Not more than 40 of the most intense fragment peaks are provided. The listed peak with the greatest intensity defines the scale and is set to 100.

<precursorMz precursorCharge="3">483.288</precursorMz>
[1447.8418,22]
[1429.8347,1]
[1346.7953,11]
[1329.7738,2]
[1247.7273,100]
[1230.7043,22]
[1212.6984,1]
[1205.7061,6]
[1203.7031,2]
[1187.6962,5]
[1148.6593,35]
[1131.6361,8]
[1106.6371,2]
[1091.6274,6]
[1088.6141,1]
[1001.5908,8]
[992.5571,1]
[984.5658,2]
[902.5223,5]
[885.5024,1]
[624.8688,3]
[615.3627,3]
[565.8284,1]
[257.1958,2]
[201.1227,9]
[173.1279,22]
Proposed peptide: TVVFVGTRSGRIR
Assignment confidence: probable
Modifications: none
Monoisotopic mass: 1446.8419 Da
Bond coverage: 5 of 12
Taxon: Bos taurus
Precursor neutral mass: 1446.842 Da
Residues the ladder does not order: G6-R13
Fragment assignments: 173.1279 a2; 201.1227 b2; 565.8284 y10-H2O^2; 615.3627 y11-H2O^2; 885.5024 y8-NH3; 902.5223 y8; 984.5658 y9-NH3; 1001.5908 y9; 1131.6361 y10-NH3; 1148.6593 y10; 1230.7043 y11-NH3; 1247.7273 y11; 1329.7738 y12-NH3; 1346.7953 y12; 1447.8418 p

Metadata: Organism: Bos taurus. Digestion enzyme: none used.